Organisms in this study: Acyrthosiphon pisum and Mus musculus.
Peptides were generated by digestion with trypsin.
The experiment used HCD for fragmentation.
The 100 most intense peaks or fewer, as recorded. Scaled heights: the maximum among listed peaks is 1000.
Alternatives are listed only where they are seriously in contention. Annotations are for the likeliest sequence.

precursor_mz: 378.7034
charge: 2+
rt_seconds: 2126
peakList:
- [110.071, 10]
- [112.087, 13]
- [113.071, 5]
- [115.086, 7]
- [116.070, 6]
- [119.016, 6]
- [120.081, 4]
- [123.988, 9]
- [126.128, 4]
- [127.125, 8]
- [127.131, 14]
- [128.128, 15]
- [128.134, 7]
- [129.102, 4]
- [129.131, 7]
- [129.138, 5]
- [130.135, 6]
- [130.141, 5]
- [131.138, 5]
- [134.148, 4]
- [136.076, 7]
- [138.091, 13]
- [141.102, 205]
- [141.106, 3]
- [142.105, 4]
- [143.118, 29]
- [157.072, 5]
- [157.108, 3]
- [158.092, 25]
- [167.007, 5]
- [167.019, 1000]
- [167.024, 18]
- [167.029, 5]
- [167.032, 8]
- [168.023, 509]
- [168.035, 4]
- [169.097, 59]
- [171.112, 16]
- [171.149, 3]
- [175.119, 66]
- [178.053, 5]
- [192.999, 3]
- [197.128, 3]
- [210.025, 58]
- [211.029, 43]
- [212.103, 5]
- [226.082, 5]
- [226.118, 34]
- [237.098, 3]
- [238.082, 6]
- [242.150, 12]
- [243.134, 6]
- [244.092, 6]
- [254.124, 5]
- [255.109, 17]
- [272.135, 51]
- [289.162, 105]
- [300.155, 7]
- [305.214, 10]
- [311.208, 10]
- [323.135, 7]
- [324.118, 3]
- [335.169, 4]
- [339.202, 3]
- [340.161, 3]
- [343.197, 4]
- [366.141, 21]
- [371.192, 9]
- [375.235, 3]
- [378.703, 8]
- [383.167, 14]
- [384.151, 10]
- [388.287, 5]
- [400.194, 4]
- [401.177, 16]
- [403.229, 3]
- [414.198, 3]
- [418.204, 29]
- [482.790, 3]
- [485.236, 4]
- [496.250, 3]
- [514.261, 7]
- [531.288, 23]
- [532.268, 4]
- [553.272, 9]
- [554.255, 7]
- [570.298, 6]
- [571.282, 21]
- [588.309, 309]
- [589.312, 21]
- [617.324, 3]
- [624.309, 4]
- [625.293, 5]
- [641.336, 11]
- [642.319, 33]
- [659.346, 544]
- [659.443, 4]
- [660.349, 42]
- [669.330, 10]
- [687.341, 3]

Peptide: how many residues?
Length: 7 residues.

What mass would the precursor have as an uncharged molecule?
From (m/z − 1.00728) × 2 we get 755.392 Da.

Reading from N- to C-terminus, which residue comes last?
Arginine, i.e. R.

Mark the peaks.
- 175.12: y1 +R
- 289.16: y2 +N
- 418.20: y3 +E
- 531.29: y4 +L
- 588.31: y5 +G
- 659.35: y6 +A
- 169.10: b2 +PA
- 226.12: b3 +G
- 339.20: b4 +L
- 157.11: y1-H2O
- 158.09: y1-NH3
- 272.14: y2-NH3
- 400.19: y3-H2O
- 401.18: y3-NH3
- 514.26: y4-NH3
- 570.30: y5-H2O
- 571.28: y5-NH3
- 641.34: y6-H2O
- 642.32: y6-NH3
- 141.10: a2
- 311.21: a4
- 378.70: precursor^2
- 143.12: int(GL-CO)
- 171.11: int(GL)
- 226.08: int(EN-H2O)
- 242.15: int(AGL)
- 243.13: int(LE)
- 244.09: int(EN)
- 300.16: int(GLE)
- 371.19: int(AGLE)
- 414.20: int(GLEN)
- 112.09: immonium R-NH3
- 142.11: a2+i
- 589.31: y5+i
- 660.35: y6+i

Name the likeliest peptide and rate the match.
PAGLENR
Match confidence: firm

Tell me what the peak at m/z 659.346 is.
It is y6 at m/z 659.346: the last 6 residues (AGLENR), charge 1+.

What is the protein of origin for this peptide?
D-dopachrome decarboxylase (Ddt, O35215, Mus musculus), residues 16 to 22.

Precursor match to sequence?
The m/z should be 378.7036 in theory, so the error is -0.5 ppm.

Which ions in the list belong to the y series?
y1, y2, y3, y4, y5 and y6.